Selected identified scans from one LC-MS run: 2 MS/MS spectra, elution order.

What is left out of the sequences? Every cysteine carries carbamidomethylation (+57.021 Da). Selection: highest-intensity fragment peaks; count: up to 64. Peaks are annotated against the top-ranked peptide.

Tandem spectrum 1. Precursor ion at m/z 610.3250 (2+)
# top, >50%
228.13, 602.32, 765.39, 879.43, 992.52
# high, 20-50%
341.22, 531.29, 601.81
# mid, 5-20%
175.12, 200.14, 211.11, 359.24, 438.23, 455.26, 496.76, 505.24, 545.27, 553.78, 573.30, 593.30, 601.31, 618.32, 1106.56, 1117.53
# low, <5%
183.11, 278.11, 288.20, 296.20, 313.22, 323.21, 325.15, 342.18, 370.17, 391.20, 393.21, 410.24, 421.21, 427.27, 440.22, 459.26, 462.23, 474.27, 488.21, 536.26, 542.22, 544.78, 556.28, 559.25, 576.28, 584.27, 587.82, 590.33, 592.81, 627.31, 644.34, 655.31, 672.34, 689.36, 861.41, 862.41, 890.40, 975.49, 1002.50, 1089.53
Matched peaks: {"y1 +R": 175.12, "y2 +L": 288.20, "y3 +A": 359.24, "y4 +D": 474.27, "y5 +G": 531.29, "y6 +A": 602.32, "y7 +Y": 765.39, "y8 +N": 879.43, "y8(2+)": 440.22, "y9 +L": 992.52, "y9(2+)": 496.76, "y10 +N": 1106.56, "y10(2+)": 553.78, "b2 +IN": 228.13, "b3 +L": 341.22, "b4 +N": 455.26, "b5 +Y": 618.32, "b6 +A": 689.36, "b8 +GD": 861.41, "y8-NH3": 862.41, "y9-NH3": 975.49, "y10-NH3": 1089.53, "y10-H2O(2+)": 544.78, "y10-NH3(2+)": 545.27, "b2-NH3": 211.11, "b3-H2O": 323.21, "b4-NH3": 438.23, "b6-NH3": 672.34, "a2": 200.14, "a3": 313.22, "a4": 427.27, "a5": 590.33, "prec-NH3(2+)": 601.81, "internal NY": 278.11, "internal NLN": 342.18, "internal LNY": 391.20, "internal LNYA": 462.23, "internal NLNY": 505.24}
Peptide call: INLNYAGDALR
Reliability: confident
Theoretical neutral mass: 1218.6357 Da
Backbone bonds with an ion: 10 of 10
Observed mass: 1218.635 Da

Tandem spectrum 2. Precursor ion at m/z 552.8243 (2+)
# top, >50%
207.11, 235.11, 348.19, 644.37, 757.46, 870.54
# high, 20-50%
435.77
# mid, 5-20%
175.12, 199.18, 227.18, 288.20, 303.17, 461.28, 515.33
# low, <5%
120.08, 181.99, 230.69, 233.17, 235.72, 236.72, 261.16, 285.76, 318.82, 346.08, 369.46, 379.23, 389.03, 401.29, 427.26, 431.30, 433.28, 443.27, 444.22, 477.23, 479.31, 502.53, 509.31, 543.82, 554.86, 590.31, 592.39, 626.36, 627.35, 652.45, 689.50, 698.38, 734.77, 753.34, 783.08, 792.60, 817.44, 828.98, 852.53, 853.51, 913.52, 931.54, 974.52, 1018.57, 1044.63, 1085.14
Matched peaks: {"y1 +R": 175.12, "y2 +L": 288.20, "y3 +L": 401.29, "y4 +N": 515.33, "y5 +E": 644.37, "y6 +I": 757.46, "y6(2+)": 379.23, "y7 +L": 870.54, "y7(2+)": 435.77, "y8(2+) +F": 509.31, "b2 +SF": 235.11, "b3 +L": 348.19, "b4 +I": 461.28, "b5 +E": 590.31, "b7 +NL": 817.44, "y5-H2O": 626.36, "y5-NH3": 627.35, "y7-H2O": 852.53, "y7-NH3": 853.51, "y7-NH3(2+)": 427.26, "b4-H2O": 443.27, "a2": 207.11, "a4": 433.28, "prec-H2O(2+)": 543.82, "internal LI-CO": 199.18, "internal LI": 227.18, "internal FL-CO": 233.17, "internal FL": 261.16, "F immonium": 120.08}
Peptide call: SFLIENLLR
Reliability: confident
Theoretical neutral mass: 1103.6339 Da
Backbone bonds with an ion: 8 of 8
Observed mass: 1103.634 Da

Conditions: Sample conditions: run type: standard. Fragmentation method: HCD. The peptides are synthetic standards.